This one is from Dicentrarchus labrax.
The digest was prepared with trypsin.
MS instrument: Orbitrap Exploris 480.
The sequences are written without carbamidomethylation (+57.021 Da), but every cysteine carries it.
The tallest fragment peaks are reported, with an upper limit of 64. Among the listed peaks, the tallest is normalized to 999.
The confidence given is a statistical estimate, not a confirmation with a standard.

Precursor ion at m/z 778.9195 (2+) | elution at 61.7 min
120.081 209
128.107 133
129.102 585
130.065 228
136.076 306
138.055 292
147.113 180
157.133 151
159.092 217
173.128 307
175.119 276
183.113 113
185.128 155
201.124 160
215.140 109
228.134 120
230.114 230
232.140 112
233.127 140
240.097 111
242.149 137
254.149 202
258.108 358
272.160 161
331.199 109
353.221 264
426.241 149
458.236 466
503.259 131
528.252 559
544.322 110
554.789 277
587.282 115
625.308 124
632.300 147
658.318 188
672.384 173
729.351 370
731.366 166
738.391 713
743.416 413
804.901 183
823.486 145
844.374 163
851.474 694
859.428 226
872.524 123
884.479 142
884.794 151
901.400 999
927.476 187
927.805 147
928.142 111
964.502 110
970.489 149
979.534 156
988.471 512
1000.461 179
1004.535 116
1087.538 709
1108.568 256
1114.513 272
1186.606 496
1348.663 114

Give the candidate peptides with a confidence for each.
ALSVVVEQVEEAQR
Estimated confidence: 99%

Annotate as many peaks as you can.
157.133 [a2], 175.119 [y1], 185.128 [b2], 254.149 [b3-H2O], 272.160 [b3], 353.221 [b4-H2O], 503.259 [y4], 632.300 [y5], 731.366 [y6], 859.428 [y7], 988.471 [y8], 1087.538 [y9], 1186.606 [y10]
Another precursor seems to contribute: RANADPLIQELNVGDAAEPEGR, charge 3, m/z 779.06; its peaks: 232.140 [y2], 458.236 [y4], 528.252 [b5], 587.282 [y5], 625.308 [b6], 658.318 [y6], 729.351 [y7], 738.391 [b7], 844.374 [y8], 851.474 [b8], 901.400 [y9], 979.534 [b9], 1108.568 [b10], 1114.513 [y11]